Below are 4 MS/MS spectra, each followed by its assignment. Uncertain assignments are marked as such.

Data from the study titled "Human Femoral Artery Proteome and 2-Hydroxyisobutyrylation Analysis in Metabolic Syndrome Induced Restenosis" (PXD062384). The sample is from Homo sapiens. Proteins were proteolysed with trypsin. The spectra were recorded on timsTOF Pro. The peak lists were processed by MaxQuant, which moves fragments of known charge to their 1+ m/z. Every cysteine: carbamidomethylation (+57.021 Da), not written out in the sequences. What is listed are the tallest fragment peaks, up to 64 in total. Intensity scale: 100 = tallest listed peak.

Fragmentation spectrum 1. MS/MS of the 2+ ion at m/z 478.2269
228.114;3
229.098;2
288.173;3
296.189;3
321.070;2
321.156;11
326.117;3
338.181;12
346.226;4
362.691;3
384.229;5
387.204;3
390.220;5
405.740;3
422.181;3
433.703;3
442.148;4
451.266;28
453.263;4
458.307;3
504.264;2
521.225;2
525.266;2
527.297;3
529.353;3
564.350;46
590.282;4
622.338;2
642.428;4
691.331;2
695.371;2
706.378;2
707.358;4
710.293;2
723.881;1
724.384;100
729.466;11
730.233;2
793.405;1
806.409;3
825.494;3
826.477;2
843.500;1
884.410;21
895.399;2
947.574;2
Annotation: no ion series assigned
Best match: no peptide assigned

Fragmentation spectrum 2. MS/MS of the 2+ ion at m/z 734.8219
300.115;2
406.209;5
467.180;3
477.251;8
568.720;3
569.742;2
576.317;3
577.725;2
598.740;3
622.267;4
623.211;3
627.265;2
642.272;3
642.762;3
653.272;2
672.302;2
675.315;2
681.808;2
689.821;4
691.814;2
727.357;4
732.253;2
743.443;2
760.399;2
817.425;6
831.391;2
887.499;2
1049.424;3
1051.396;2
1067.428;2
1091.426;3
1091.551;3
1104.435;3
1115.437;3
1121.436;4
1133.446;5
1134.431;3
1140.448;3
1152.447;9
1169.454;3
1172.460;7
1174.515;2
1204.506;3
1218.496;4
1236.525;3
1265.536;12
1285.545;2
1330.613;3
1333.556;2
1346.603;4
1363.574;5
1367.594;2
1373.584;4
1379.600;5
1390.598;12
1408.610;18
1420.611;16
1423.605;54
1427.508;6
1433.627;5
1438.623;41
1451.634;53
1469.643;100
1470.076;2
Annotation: no ion series assigned
Best match: no confident match

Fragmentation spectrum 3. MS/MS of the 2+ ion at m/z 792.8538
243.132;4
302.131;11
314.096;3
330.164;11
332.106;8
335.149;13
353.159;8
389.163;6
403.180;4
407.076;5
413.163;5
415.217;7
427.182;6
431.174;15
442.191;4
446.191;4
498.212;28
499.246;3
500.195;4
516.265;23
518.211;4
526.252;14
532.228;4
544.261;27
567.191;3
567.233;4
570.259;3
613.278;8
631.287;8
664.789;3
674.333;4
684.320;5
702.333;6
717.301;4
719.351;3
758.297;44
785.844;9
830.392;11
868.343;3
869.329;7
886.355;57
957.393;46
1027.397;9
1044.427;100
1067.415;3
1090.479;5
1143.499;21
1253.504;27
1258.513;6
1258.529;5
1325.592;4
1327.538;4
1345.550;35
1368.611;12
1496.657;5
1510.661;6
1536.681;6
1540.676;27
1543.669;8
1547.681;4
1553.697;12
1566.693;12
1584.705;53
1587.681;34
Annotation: no ion series assigned
Best match: no confident match

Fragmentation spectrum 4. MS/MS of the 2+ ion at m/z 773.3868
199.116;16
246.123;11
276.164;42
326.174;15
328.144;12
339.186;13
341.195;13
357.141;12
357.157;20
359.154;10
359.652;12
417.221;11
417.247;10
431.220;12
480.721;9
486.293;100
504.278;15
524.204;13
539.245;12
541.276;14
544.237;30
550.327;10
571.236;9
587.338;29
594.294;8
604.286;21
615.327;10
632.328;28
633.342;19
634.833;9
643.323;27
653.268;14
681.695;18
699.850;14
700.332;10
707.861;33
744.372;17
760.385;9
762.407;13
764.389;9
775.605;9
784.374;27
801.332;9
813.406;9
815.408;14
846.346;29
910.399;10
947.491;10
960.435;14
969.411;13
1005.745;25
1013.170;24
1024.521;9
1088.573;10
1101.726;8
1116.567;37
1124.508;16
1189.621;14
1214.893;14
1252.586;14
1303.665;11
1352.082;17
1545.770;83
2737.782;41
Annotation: no ion series assigned
Best match: not identified